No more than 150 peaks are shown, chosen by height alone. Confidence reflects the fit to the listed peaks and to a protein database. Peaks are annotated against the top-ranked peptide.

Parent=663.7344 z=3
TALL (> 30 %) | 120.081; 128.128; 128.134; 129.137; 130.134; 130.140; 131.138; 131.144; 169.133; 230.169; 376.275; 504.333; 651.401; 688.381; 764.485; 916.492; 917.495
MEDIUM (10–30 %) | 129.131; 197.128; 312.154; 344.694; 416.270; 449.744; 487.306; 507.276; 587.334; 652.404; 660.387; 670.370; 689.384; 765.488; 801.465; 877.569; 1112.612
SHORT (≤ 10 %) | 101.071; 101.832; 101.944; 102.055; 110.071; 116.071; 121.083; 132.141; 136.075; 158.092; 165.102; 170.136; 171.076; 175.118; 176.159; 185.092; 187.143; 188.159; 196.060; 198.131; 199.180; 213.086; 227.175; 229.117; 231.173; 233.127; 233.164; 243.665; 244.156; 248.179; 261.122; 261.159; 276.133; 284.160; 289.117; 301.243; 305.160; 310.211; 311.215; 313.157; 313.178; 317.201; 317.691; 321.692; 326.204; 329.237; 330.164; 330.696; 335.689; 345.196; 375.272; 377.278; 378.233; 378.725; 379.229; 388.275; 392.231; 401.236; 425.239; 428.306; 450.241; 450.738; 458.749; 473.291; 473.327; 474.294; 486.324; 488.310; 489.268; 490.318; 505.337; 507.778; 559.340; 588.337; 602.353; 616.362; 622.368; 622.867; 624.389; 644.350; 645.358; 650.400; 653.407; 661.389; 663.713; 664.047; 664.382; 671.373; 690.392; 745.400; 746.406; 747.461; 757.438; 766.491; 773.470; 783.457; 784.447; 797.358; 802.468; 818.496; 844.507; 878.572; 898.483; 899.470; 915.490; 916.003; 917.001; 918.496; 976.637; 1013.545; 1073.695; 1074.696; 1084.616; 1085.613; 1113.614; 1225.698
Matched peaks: 101.071 = immonium Q | 120.081 = immonium F | 121.083 = immonium F M+1 | 128.128 = reporter | 128.134 = reporter | 129.131 = reporter | 129.137 = reporter | 130.134 = reporter | 130.140 = reporter | 131.138 = reporter | 131.144 = reporter | 132.141 = reporter M+1 | 169.133 = PV-CO internal | 170.136 = PV-CO internal M+1 | 185.092 = DP-CO internal | 197.128 = PV internal | 198.131 = PV internal M+1 | 199.180 = IL-CO internal | 213.086 = DP internal | 227.175 = IL internal | 229.117 = ID internal | 230.169 = tag ion | 231.173 = tag ion M+1 | 233.164 = LF-CO internal | 244.156 = y_2-NH3++ | 261.159 = LF internal | 276.133 = FQ internal | 310.211 = PVI internal | 311.215 = PVI internal M+1 | 312.154 = DPV internal | 313.157 = DPV internal M+1 | 317.201 = b_1+ | 317.691 = y_3-NH3++ | 326.204 = y_3++ | 330.164 = TID internal | 376.275 = y_1+ | 377.278 = y_1+ M+1 | 388.275 = a_2+ | 416.270 = b_2+ | 425.239 = IDPV internal | 473.291 = b_3+ | 474.294 = b_3+ M+1 | 486.324 = y_2-H2O+ | 487.306 = y_2-NH3+ | 488.310 = y_2-NH3+ M+1 | 504.333 = y_2+ | 505.337 = y_2+ M+1 | 559.340 = a_4+ | 587.334 = b_4+ | 588.337 = b_4+ M+1 | 651.401 = y_3+ | 652.404 = y_3+ M+1 | 653.407 = y_3+ M+2 | 660.387 = a_5+ | 661.389 = a_5+ M+1 | 670.370 = b_5-H2O+ | 671.373 = b_5-H2O+ M+1 | 688.381 = b_5+ | 689.384 = b_5+ M+1 | 690.392 = b_5+ M+2 | 747.461 = y_4-NH3+ | 764.485 = y_4+ | 765.488 = y_4+ M+1 | 766.491 = y_4+ M+2 | 773.470 = a_6+ | 783.457 = b_6-H2O+ | 801.465 = b_6+ | 802.468 = b_6+ M+1 | 877.569 = y_5+ | 878.572 = y_5+ M+1 | 898.483 = b_7-H2O+ | 899.470 = b_7-NH3+ | 916.492 = b_7+ | 917.495 = b_7+ M+1 | 918.496 = b_7+ M+2 | 976.637 = y_6+ | 1013.545 = b_8+ | 1073.695 = y_7+ | 1074.696 = y_7+ M+1 | 1084.616 = a_9+ | 1085.613 = a_9+ M+1 | 1112.612 = b_9+ | 1113.614 = b_9+ M+1 | 1225.698 = b_10+
Ranking:
1. (tmt)-SVGNTIDPVILFQK(tmt): very strong
Share of listed intensity explained: 85%
Bonds covered: 13 of 13
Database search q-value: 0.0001
Protein: Microtubule-associated protein 1B (MAP1B, P46821)
Species: Homo sapiens
Measured neutral mass: 1988.181 Da

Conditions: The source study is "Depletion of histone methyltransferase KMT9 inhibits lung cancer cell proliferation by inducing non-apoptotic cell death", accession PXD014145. Source species: Homo sapiens. The study asks what the histone methyltransferase KMT9 does in lung cancer cells. A549 lung adenocarcinoma cells were transfected with control siRNA or siRNA against KMT9alpha (4 replicates each), and proteomes were compared by TMT multiplexing alongside RNA-Seq and functional assays. The sample: strain: A549; material: cells; time: 3 days after transfection; medium: DMEM with 10% fetal calf serum; mixed conditions: siControl and siKMT9alpha knock-down, 4 replicates each. The digest was prepared with trypsin. Fragment spectra were generated by HCD and measured on Q Exactive.